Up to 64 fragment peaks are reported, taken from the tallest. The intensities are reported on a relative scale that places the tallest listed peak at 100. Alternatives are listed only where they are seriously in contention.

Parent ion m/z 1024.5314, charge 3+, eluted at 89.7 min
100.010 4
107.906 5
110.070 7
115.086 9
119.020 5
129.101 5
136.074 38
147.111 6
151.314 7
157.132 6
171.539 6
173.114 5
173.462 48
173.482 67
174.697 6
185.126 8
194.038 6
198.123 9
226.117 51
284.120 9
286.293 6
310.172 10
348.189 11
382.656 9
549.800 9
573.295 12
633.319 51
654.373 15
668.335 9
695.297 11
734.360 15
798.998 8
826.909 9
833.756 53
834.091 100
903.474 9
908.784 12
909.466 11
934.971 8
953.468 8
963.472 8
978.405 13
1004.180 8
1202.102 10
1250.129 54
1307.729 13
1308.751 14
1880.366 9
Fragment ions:
m/z 1250.129: y(23)++
m/z 633.319: y(5)
m/z 136.074: Y immonium
m/z 654.373: y(11)++
m/z 734.360: y(6)
m/z 1307.729: y(11)
m/z 573.295: b(5)
m/z 348.189: b(3)
m/z 310.172: y(2)
m/z 284.120: PAD internal
m/z 185.126: b(2)
m/z 110.070: H immonium
m/z 147.111: y(1)
m/z 157.132: a(2)
m/z 129.101: y(1)-H2O
Putative IDs:
1. ALYPQPPNEDAAPADLTPIHLLTPPEYK: high
Modifications: none | Calculated monoisotopic mass: 3070.5652 Da | Precursor mass error: +2.3 ppm | Matched intensity: 32% | Bonds covered: 8 of 27 | Precursor neutral mass: 3070.572 Da | Stretches of unproven order: A1-L2, P4-Q5, P6-T17, P18-L22, P24-E26

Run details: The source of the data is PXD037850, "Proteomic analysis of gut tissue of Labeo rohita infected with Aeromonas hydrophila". The biological material was derived from Labeo rohita. Conditions of this sample: material: intestine tissue; treatment: vehicle (PBS injection); time: 48 hours post infection. The protein sample was treated with trypsin for digestion. Instrument and fragmentation method: Orbitrap Fusion, HCD.